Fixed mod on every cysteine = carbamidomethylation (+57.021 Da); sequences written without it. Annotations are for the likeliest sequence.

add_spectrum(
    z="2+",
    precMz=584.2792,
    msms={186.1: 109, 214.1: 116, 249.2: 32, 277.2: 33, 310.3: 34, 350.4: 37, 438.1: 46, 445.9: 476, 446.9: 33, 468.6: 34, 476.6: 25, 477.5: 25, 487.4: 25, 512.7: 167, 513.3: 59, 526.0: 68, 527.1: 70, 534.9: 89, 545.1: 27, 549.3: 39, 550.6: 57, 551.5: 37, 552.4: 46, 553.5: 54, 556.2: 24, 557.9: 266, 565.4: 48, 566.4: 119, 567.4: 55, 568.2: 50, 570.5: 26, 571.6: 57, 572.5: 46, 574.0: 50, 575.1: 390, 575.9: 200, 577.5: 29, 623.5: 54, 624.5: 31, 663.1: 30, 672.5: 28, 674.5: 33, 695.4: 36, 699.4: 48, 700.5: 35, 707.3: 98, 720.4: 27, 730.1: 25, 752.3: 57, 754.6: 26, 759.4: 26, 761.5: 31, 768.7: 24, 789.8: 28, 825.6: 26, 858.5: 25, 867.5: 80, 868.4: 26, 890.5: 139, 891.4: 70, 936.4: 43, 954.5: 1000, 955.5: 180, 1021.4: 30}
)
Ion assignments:
186.1 → a2
214.1 → b2
310.3 → y2
552.4 → y4
575.1 → precursor-H2O^2+
752.3 → y6
858.5 → b8
867.5 → y7
868.4 → y7 iso1
936.4 → y8-H2O
954.5 → y8
955.5 → y8 iso1
1021.4 → b9
Match: NVSDEAEIYK
Confidence: very strong, 99%
Theoretical neutral mass: 1166.5455 Da; Explained intensity: 40%; Cleavages seen: 6 of 9; Taxon: Magallana gigas; Measured neutral mass: 1166.544 Da; Order not fixed by the main ion series: N1-V2, E5-A6, E7-I8

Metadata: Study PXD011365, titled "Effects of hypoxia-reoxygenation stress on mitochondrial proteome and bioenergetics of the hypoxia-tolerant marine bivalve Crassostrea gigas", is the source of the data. Organism of origin: Magallana gigas. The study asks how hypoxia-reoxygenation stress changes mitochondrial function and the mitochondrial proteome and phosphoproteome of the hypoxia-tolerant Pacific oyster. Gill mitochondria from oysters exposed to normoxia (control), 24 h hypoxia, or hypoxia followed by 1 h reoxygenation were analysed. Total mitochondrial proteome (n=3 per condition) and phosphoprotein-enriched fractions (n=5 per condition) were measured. Conditions of this sample: material: gill mitochondria; extract: phosphoprotein-enriched mitochondrial proteins. Enzyme used for proteolysis: trypsin. Fragment tolerance: 0.5 m/z.